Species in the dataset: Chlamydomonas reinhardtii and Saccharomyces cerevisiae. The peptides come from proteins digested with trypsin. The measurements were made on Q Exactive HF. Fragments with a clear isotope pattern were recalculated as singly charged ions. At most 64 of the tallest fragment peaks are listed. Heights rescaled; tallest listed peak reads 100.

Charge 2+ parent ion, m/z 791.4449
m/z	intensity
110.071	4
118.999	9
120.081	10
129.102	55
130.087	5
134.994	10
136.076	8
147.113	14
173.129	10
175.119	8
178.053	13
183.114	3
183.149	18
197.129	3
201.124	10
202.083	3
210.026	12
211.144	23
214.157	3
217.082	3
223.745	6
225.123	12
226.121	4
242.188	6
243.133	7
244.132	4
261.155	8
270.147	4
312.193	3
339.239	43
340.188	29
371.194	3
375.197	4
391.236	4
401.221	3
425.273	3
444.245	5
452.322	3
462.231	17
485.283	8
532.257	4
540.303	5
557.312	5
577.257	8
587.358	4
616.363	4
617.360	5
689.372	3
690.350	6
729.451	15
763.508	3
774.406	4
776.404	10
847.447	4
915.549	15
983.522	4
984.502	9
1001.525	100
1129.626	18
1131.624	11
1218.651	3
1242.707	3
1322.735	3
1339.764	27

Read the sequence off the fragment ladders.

Converting the precursor at m/z 791.4449 (2+) to neutral mass gives 1580.875 Da.

Beginning at water plus a proton (19.018), read the y ions from the C-terminus:
y1 147.113: +128.095 = K
y2 261.155: +114.042 = N
y3 375.197: +114.042 = N
y4 462.231: +87.034 = S
y5 577.257: +115.026 = D
y6 690.350: +113.093 = L/I
y ion 1001.525: +311.175 = a stretch that the mass alone does not identify
y ion 1129.626: +128.101 = K
y ion 1242.707: +113.081 = L/I
y ion 1339.764: +97.057 = P
What remains between the final y ion and the whole peptide (MH+)? 242.12 = a gap consistent with E + L/I, or K + N, or N + Q

b series, read from the N-terminus, starting from a proton (1.007):
b2 243.133: +242.126 = a gap consistent with E + L/I, or K + N
b3 340.188: +97.055 = P

Reading, N- to C-terminus: {242.126}PLK{311.175}LDSNNK (unresolved stretches are given as masses). Leu and Ile weigh the same, so both are written L.

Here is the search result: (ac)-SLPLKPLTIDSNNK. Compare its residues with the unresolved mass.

The gap of 242.126 is (ac)-SL, calculated 242.127.
The gap of 311.175 is PLT, calculated 311.185.
Calculated mass 1580.877 Da; observed 1580.875 Da.

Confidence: confident, 99%
Interpreted peaks: y1-H2O = 129.102; y1-NH3 = 130.087; y1 = 147.113; int. LP-CO = 183.149; int. SN = 202.083; int. LP = 211.144; b2-H2O = 225.123; int. LK = 242.188; b2 = 243.133; y2-NH3 = 244.132; y2 = 261.155; a3 = 312.193; int. PLK = 339.239; b3 = 340.188; y3 = 375.197; int. PLTI = 425.273; int. LPLK = 452.322; y4 = 462.231; int. PLTID = 540.303; y5 = 577.257; y6 = 690.350; y9-H2O = 983.522; y9-NH3 = 984.502; y9 = 1001.525; y10 = 1129.626; y11 = 1242.707; y12-NH3 = 1322.735; y12 = 1339.764